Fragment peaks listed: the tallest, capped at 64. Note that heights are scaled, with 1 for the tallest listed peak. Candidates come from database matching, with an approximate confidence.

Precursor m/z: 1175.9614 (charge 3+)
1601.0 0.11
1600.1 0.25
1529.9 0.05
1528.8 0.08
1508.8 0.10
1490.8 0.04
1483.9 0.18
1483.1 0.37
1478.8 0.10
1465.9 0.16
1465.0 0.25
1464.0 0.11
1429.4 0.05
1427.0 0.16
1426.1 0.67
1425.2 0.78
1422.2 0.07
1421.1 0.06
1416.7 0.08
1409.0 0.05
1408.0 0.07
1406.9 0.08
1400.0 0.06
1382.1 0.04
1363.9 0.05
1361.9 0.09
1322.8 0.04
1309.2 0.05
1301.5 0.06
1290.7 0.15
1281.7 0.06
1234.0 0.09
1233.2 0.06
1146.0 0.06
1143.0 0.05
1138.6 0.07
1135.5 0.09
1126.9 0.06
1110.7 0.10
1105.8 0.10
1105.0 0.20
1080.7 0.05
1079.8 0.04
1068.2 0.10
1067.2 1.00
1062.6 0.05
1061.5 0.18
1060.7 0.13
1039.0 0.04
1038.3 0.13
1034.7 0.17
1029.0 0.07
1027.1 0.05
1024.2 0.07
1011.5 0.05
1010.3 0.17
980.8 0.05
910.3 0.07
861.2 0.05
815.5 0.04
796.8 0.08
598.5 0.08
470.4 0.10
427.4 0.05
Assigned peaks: y4+ = 470.4; y5+ +K = 598.5; y17++ = 1010.3; y18++ +T = 1060.7; y21++ +VFV = 1233.2; y22++ +D = 1290.7; y25++ +PTA = 1425.2; y26++ +D = 1483.1; y27+++ +H = 1034.7; y28++ +P = 1600.1; y28+++ = 1067.2; y29+++ +L = 1105.0; b10+ = 1061.5; b13+ +VFV = 1406.9; y12+ or b26++ = 1465.0; b10+ isotope = 1062.6; b13+ isotope = 1408.0
Assignment: TLLPHDPTADVFVTPAEEKPIEIQ(deam)WVKPEPK (confidence 50%)

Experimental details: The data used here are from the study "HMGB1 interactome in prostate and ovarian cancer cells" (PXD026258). The biological material was derived from Homo sapiens. Experimental condition: material: cancer cells. Cleavage enzyme: trypsin. The spectra come from LTQ Orbitrap Velos, and fragmentation was by CID. The fragment scans are low resolution (about ±0.5 m/z).